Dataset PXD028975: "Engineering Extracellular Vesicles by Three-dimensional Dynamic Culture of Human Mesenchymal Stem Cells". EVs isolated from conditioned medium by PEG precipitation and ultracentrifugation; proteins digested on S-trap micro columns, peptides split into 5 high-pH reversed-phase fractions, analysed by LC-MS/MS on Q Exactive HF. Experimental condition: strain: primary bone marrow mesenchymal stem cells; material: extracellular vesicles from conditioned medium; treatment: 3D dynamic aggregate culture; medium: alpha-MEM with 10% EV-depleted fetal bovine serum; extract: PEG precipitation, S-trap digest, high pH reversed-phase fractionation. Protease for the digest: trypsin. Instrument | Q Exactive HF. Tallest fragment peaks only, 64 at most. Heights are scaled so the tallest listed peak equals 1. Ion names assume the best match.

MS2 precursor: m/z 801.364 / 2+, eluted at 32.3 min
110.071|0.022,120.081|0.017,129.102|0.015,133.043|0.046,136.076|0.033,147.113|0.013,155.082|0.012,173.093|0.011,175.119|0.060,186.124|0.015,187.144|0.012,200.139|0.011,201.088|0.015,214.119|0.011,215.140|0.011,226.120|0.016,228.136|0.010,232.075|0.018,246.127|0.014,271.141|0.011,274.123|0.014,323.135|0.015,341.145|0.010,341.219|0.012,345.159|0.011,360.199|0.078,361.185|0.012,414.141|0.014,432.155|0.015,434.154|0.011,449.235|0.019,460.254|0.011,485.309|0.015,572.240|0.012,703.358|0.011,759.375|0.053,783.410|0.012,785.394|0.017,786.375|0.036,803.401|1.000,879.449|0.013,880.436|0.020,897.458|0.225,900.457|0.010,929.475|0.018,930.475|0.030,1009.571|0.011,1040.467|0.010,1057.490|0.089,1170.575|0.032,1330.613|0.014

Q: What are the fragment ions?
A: 175.119 y1, 361.185 y3, 460.254 y4, 703.358 y6, 897.458 y8, 449.235 y8^2, 1057.490 y9, 1170.575 y10, 1330.613 y11, 201.088 b2, 432.155 b4, 879.449 y8-H2O, 880.436 y8-NH3, 1040.467 y9-NH3, 414.141 b4-H2O, 173.093 a2, 345.159 internal AC(+57.02)L, 434.154 internal C(+57.02)LC(+57.02), 133.043 Imm-C(cam)

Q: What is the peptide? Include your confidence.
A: EAAC(+57.02)LC(+57.02)PPGWVGER
Certainty: 99%
Lower-ranked matches: none found